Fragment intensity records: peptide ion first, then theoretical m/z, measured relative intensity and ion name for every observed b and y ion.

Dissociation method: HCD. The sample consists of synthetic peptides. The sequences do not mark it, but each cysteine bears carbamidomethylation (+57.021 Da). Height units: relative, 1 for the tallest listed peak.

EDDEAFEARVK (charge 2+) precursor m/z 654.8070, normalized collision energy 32
{147.113, 0.10} (y1)
{245.077, 0.54} (b2)
{246.181, 0.06} (y2)
{301.685, 0.01} (y5++)
{360.104, 0.27} (b3)
{375.219, 0.06} (y6++)
{402.282, 0.14} (y3)
{410.737, 0.11} (y7++)
{473.319, 0.66} (y4)
{475.259, 0.10} (y8++)
{489.146, 0.11} (b4)
{532.772, 0.15} (y9++)
{560.183, 0.07} (b5)
{590.286, 0.09} (y10++)
{602.362, 0.69} (y5)
{707.252, 0.01} (b6)
{749.430, 1.00} (y6)
{820.468, 0.74} (y7)
{836.294, 0.01} (b7)
{949.510, 0.17} (y8)
{1063.433, 0.04} (b9)
{1064.537, 0.16} (y9)
{1162.501, 0.02} (b10)
{1179.564, 0.04} (y10)

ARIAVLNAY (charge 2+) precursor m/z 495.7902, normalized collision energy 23
{182.081, 0.79} (y1)
{253.118, 0.37} (y2)
{256.171, 0.01} (b5++)
{312.713, 0.10} (b6++)
{341.230, 0.02} (b3)
{367.161, 0.05} (y3)
{369.735, 0.22} (b7++)
{405.253, 0.23} (b8++)
{412.267, 0.12} (b4)
{480.245, 0.03} (y4)
{511.335, 0.73} (b5)
{579.314, 0.01} (y5)
{624.419, 0.56} (b6)
{738.462, 1.00} (b7)
{809.499, 0.73} (b8)

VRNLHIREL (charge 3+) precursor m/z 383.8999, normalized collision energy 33
{132.102, 0.10} (y1)
{185.614, 0.01} (b3++)
{256.177, 0.12} (b2)
{310.685, 0.15} (b5++)
{334.198, 0.18} (y5++)
{367.227, 0.02} (b6++)
{370.220, 0.58} (b3)
{417.246, 0.57} (y3)
{445.278, 0.03} (b7++)
{483.304, 0.43} (b4)
{525.812, 0.05} (y8++)
{530.330, 1.00} (y4)
{620.363, 0.14} (b5)
{667.389, 0.26} (y5)

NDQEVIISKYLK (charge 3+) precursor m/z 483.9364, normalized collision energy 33
{147.113, 0.46} (y1)
{230.077, 0.30} (b2)
{260.197, 0.21} (y2)
{276.181, 0.01} (y4++)
{319.697, 0.10} (y5++)
{358.136, 0.09} (b3)
{376.239, 0.29} (y6++)
{423.260, 0.34} (y3)
{432.781, 0.46} (y7++)
{482.315, 0.28} (y8++)
{487.178, 0.19} (b4)
{546.837, 0.15} (y9++)
{551.355, 0.16} (y4)
{586.247, 0.10} (b5)
{610.866, 0.04} (y10++)
{638.387, 1.00} (y5)
{751.471, 0.88} (y6)
{864.555, 0.46} (y7)
{963.624, 0.21} (y8)
{1092.666, 0.08} (y9)

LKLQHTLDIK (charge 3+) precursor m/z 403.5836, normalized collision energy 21
{147.113, 0.12} (y1)
{242.186, 0.14} (b2)
{260.197, 0.76} (y2)
{295.181, 0.01} (y5++)
{310.698, 0.04} (b5++)
{355.270, 0.02} (b3)
{361.221, 0.03} (b6++)
{363.711, 0.04} (y6++)
{375.224, 0.01} (y3)
{417.763, 0.01} (b7++)
{427.740, 0.02} (y7++)
{475.277, 1.00} (b8++)
{483.329, 0.01} (b4)
{484.282, 0.43} (y8++)
{488.308, 0.04} (y4)
{531.819, 0.03} (b9++)
{548.330, 0.29} (y9++)
{589.356, 0.07} (y5)
{620.388, 0.03} (b5)
{726.414, 0.07} (y6)
{854.473, 0.01} (y7)
{949.547, 0.02} (b8)

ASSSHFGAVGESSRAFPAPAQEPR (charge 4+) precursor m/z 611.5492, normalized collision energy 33
{159.076, 0.07} (b2)
{175.119, 0.10} (y1)
{265.140, 0.01} (y4++)
{272.172, 0.45} (y2)
{349.185, 0.73} (y6++)
{373.167, 0.01} (b8++)
{401.214, 0.08} (y3)
{422.701, 0.02} (b9++)
{433.230, 0.02} (y8++)
{451.212, 0.01} (b10++)
{454.213, 0.02} (b14+++)
{470.199, 0.10} (b5)
{477.892, 0.03} (b15+++)
{529.273, 0.38} (y4)
{600.310, 0.41} (y5)
{617.268, 0.12} (b6)
{663.849, 0.01} (y12++)
{674.289, 0.05} (b7)
{680.816, 0.08} (b14++)
{697.363, 1.00} (y6)
{704.352, 0.03} (y20+++)
{707.365, 0.13} (y13++)
{716.334, 0.43} (b15++)
{745.326, 0.21} (b8)
{762.373, 0.03} (y22+++)
{768.400, 0.06} (y7)
{771.887, 0.04} (y14++)
{789.868, 0.74} (b16++)
{791.384, 0.09} (y23+++)
{800.397, 0.23} (y15++)
{838.395, 0.10} (b17++)
{844.395, 0.08} (b9)
{849.932, 0.02} (y16++)
{865.453, 0.06} (y8)
{873.913, 0.32} (b18++)
{901.416, 0.03} (b10)
{913.961, 0.05} (y18++)
{987.495, 0.03} (y19++)
{1030.459, 0.02} (b11)

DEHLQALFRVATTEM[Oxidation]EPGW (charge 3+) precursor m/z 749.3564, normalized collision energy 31
{205.097, 0.52} (y1)
{262.119, 0.25} (y2)
{359.171, 1.00} (y3)
{382.136, 0.36} (b3)
{495.220, 0.16} (b4)
{623.278, 0.13} (b5)
{640.841, 0.07} (b11++)
{691.365, 0.08} (b12++)
{694.315, 0.12} (b6)
{806.410, 0.24} (b14++)
{807.400, 0.08} (b7)
{879.928, 0.17} (b15++)
{944.449, 0.23} (b16++)
{1021.486, 0.07} (b18++)
{1280.675, 0.06} (b11)

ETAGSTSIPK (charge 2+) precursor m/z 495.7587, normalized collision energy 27
{147.113, 0.06} (y1)
{231.098, 0.13} (b2)
{244.166, 1.00} (y2)
{273.168, 0.01} (y5++)
{302.135, 0.01} (b3)
{316.684, 0.01} (y6++)
{345.195, 0.01} (y7++)
{357.250, 0.05} (y3)
{359.156, 0.01} (b4)
{380.714, 0.09} (y8++)
{431.237, 0.04} (y9++)
{444.282, 0.10} (y4)
{545.329, 0.24} (y5)
{547.236, 0.01} (b6)
{632.361, 0.21} (y6)
{634.268, 0.01} (b7)
{689.383, 0.51} (y7)
{747.352, 0.01} (b8)
{760.420, 0.43} (y8)
{861.468, 0.02} (y9)

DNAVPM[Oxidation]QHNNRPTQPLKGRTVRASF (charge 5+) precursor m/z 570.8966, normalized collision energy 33
{166.086, 0.15} (y1)
{230.077, 1.00} (b2)
{253.118, 0.03} (y2)
{301.114, 0.54} (b3)
{400.183, 0.04} (b4)
{411.247, 0.01} (y11+++)
{497.235, 0.02} (b5)
{511.299, 0.03} (y9++)
{616.367, 0.12} (y11++)
{648.029, 0.27} (y17+++)
{680.396, 0.04} (y12++)
{693.715, 0.37} (y18+++)
{730.920, 0.02} (y13++)
{736.402, 0.69} (y19+++)
{779.447, 0.14} (y14++)
{785.413, 0.25} (y20+++)
{791.073, 0.05} (b21+++)
{817.764, 0.37} (y21+++)

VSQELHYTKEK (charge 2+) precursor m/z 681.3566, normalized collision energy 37
{147.113, 0.67} (y1)
{187.108, 0.27} (b2)
{276.155, 0.45} (y2)
{315.166, 0.16} (b3)
{403.214, 0.13} (y6++)
{404.250, 0.31} (y3)
{444.209, 0.38} (b4)
{505.298, 0.74} (y4)
{557.293, 0.11} (b5)
{631.822, 0.49} (y10++)
{668.361, 0.88} (y5)
{694.352, 0.30} (b6)
{805.420, 1.00} (y6)
{857.415, 0.18} (b7)
{918.504, 0.41} (y7)
{1047.547, 0.45} (y8)
{1086.558, 0.07} (b9)
{1175.605, 0.08} (y9)
{1262.638, 0.22} (y10)

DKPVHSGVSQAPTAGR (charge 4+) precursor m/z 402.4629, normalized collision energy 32
{175.119, 0.12} (y1)
{232.140, 0.07} (y2)
{244.129, 0.15} (b2)
{251.143, 0.38} (y5++)
{289.158, 0.02} (b5++)
{303.178, 0.34} (y3)
{332.674, 0.04} (b6++)
{341.182, 0.02} (b3)
{361.185, 0.08} (b7++)
{404.225, 0.57} (y4)
{410.719, 0.18} (b8++)
{454.235, 0.19} (b9++)
{455.241, 0.01} (y14+++)
{478.244, 0.07} (b15+++)
{501.278, 1.00} (y5)
{518.265, 0.06} (b10++)
{553.783, 0.02} (b11++)
{572.315, 0.06} (y6)
{577.309, 0.20} (b5)
{664.341, 0.10} (b6)
{682.357, 0.04} (y14++)
{721.363, 0.03} (b7)
{820.431, 0.05} (b8)
{907.463, 0.04} (b9)
{1035.522, 0.01} (b10)